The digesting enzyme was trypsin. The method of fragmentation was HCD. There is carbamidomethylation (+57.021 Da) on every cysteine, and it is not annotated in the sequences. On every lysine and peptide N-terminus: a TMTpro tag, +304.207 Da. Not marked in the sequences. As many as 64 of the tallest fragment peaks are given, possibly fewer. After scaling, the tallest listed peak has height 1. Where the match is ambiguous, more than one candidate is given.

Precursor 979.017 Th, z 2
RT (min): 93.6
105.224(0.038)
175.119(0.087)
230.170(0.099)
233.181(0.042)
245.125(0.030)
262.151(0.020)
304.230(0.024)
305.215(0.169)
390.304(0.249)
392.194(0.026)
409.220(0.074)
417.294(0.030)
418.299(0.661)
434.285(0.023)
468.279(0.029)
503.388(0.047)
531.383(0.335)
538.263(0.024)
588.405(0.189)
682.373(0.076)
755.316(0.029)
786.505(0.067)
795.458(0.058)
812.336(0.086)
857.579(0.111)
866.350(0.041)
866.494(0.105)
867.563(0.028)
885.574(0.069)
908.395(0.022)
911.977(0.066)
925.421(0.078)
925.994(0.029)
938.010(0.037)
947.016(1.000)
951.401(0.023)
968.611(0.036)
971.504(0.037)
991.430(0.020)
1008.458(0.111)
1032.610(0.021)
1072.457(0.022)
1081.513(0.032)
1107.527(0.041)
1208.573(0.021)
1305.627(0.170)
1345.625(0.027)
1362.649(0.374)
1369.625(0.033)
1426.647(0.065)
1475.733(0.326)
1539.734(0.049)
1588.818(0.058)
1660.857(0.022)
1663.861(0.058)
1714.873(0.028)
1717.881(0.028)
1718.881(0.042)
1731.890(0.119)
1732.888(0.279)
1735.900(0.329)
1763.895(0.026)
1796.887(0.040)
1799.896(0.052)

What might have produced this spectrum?
LLGPTVM[Oxidation]LGGCEFSR
ID confidence: 99%

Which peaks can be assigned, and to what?
y1 = 175.119, y2 = 262.151, y3 = 409.220, y4 = 538.263, y6 = 755.316, y7 = 812.336, y8 = 925.421, y9 = 1072.457, y12 = 1369.625, y13 = 1426.647, y14 = 1539.734, b1 = 418.299, b2 = 531.383, b3 = 588.405, b5 = 786.505, b6 = 885.574, b7 = 1032.610, y2-NH3 = 245.125, y3-NH3 = 392.194, y8-NH3 = 908.395, y9-CH4SO = 1008.458, y10-CH4SO = 1107.527, y11-CH4SO = 1208.573, y12-CH4SO = 1305.627, y13-CH4SO = 1362.649, y14-CH4SO = 1475.733, b6-H2O = 867.563, b7-CH4SO = 968.611, a1 = 390.304, a2 = 503.388, a6 = 857.579, parent-CH4SO 2+ = 947.016, cleaved tag = 305.215

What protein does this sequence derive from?
Protein KRI1 homolog (KRI1, Q8N9T8, Homo sapiens), residues 657 to 671.